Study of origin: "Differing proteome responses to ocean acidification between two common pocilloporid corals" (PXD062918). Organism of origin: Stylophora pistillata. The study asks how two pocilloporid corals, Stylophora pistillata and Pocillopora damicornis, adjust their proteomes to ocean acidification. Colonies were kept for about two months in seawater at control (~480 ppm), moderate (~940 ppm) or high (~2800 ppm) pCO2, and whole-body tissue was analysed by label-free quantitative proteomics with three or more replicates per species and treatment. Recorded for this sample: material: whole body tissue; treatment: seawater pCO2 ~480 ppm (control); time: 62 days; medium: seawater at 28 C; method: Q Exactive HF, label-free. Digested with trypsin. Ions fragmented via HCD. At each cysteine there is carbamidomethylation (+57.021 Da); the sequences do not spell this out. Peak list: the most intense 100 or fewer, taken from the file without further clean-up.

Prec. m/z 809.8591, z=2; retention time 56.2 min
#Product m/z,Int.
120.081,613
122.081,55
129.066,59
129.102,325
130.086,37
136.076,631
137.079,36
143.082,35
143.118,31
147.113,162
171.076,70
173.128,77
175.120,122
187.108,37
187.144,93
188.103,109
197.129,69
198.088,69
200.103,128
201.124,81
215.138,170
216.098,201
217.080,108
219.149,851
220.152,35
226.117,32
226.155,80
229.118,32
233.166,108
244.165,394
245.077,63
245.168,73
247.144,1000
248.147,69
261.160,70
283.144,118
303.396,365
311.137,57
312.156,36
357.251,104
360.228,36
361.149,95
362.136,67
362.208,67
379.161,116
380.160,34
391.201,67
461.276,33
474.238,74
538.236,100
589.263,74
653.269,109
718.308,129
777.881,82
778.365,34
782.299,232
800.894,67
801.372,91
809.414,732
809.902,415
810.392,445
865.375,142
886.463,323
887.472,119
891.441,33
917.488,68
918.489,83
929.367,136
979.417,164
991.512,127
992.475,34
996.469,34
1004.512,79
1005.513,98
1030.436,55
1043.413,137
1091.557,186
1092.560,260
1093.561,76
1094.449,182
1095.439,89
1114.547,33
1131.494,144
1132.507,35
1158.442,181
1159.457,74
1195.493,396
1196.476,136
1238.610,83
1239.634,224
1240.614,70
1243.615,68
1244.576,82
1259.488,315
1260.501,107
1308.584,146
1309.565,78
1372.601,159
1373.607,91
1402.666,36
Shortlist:
#1 VFITDNFEDM[+15.9949]M[+15.9949]PK (confidence 0.99)
Modified residues: oxidation on M10 and oxidation on M11
Chemical formula: C71H107N15O24S2
Calculated mass: 1617.7055 Da
Mass error: -1.1 ppm
Explained intensity: 44%
Cleavages seen: 11 of 12
From protein: Endoplasmin (Hsp90b1, A0A2B4RPD3)
Organism: Stylophora pistillata
Observed mass: 1617.704 Da
Residues whose order the peaks leave open: V1-F2
Fragment assignments: 247.144 b2, 219.149 a2, 120.081 imm F, 1195.493 y10-CH4SO, 244.165 y2, 129.102 y1-H2O, 1259.488 y10, 782.299 y6, 1094.449 y9-CH4SO, 1158.442 y9, 979.417 y8-CH4SO, 147.113 y1, 1308.584 y11-CH4SO, 865.375 y7-CH4SO, 1043.413 y8, 929.367 y7, 718.308 y6-CH4SO, 653.269 y5, 1260.501 y10 M+1, 538.236 y4, 226.155 y2-H2O, 589.263 y5-CH4SO, 474.238 y4-CH4SO, 245.168 y2 M+1, 248.147 b2 M+1, 391.201 y3, 362.208 internal FIT, 130.086 y1-NH3, 360.228 b3, 220.152 a2 M+1, 461.276 b4